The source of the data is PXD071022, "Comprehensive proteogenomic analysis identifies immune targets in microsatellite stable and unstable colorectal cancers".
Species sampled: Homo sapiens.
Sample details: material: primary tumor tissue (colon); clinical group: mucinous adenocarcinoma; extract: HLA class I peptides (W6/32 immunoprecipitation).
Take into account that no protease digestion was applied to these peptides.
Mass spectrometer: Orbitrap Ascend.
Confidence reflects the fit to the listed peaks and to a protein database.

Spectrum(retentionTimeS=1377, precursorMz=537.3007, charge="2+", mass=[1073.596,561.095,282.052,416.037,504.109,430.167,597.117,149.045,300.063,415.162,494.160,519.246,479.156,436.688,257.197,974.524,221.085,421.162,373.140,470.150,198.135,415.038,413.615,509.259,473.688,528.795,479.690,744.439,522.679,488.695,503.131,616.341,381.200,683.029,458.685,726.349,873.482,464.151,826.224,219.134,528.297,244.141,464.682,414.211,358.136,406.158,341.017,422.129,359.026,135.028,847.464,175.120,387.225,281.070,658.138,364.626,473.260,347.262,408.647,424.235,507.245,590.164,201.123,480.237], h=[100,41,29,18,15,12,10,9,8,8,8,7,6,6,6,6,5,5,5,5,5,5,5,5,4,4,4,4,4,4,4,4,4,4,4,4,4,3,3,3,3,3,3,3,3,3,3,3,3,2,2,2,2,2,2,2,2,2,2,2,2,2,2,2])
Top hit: VTEKQAREL
Match probability: 90%
Explained intensity: 28% | Bonds covered: 4 of 8 | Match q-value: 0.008 | Protein: Signal transducer and activator of transcription 6 (STAT6, P42226) | Protein positions: 316-324 | Stretches of unproven order: Q5-L9
Fragment assignments:
m/z 1073.60: precursor
m/z 974.52: y(8)
m/z 528.80: precursor-NH3(2+)
m/z 744.44: y(6)
m/z 616.34: y(5)
m/z 873.48: y(7)
m/z 528.30: precursor-H2O(2+)
m/z 201.12: b(2)